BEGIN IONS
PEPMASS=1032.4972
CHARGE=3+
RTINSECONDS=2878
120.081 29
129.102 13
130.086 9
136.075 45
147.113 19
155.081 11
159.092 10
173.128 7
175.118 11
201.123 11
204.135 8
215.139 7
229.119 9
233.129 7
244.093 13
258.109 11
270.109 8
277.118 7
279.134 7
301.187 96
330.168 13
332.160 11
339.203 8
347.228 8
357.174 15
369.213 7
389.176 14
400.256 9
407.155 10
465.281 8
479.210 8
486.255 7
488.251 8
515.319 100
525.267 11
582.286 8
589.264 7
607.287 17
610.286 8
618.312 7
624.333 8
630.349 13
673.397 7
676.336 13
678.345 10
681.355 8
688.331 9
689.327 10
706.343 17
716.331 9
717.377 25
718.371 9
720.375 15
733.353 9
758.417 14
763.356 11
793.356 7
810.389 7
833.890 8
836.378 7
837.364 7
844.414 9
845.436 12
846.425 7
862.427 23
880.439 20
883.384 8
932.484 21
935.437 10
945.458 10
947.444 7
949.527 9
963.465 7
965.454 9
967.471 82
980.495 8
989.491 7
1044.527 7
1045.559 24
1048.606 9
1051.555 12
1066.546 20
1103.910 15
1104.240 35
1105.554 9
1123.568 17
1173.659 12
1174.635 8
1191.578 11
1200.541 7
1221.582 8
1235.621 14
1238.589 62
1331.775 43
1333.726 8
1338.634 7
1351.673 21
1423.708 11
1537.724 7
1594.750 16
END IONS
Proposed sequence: YSVEQVGVTVEFYGGELN(+0.98)GVSYSDPATVK [firm]
Modified residues: deamidation on N18
Precursor mass error: +1.3 ppm
Cleavages seen: 20 of 28
From protein: Photosystem II CP47 reaction center protein (psbB, P56777)
Position in protein: 390-418
Protein's organism: Arabidopsis thaliana
Order not fixed by the main ion series: Y1-E4, Q5-V6, V10-E11, G15-E16, P25-A26, T27-V28
Fragment assignments: [(120.08, "Imm-F"), (129.10, "y1-H2O"), (130.09, "y1-NH3"), (136.08, "Imm-Y"), (147.11, "y1"), (201.12, "y4-NH3++"), (229.12, "int VE"), (244.09, "int GGE"), (258.11, "int EQ"), (277.12, "int EF"), (332.16, "b3-H2O"), (347.23, "y3"), (357.17, "int VEQ"), (369.21, "int PATV"), (400.26, "y4-H2O"), (407.16, "int YGGE"), (479.21, "b4"), (515.32, "y5"), (525.27, "y10-NH3++"), (589.26, "b5-H2O"), (630.35, "y6"), (676.34, "y13++"), (678.35, "a6"), (688.33, "b6-H2O"), (689.33, "b6-NH3"), (706.34, "b6"), (717.38, "y7"), (763.36, "b7"), (844.41, "b8-H2O"), (862.43, "b8"), (880.44, "y8"), (945.46, "b9-H2O"), (963.47, "b9"), (967.47, "y9"), (1044.53, "b10-H2O"), (1066.55, "y10"), (1105.55, "y11-H2O"), (1123.57, "y11"), (1191.58, "b11"), (1221.58, "y12-NH3"), (1238.59, "y12"), (1338.63, "b12"), (1351.67, "y13"), (1537.72, "y15"), (1594.75, "y16")]

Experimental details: Sample from Arabidopsis thaliana. Conditions of this sample: strain: Col-0; genotype: wild type; material: thylakoid grana fraction. Enzyme used for proteolysis: trypsin. Acquisition: HCD on Q Exactive.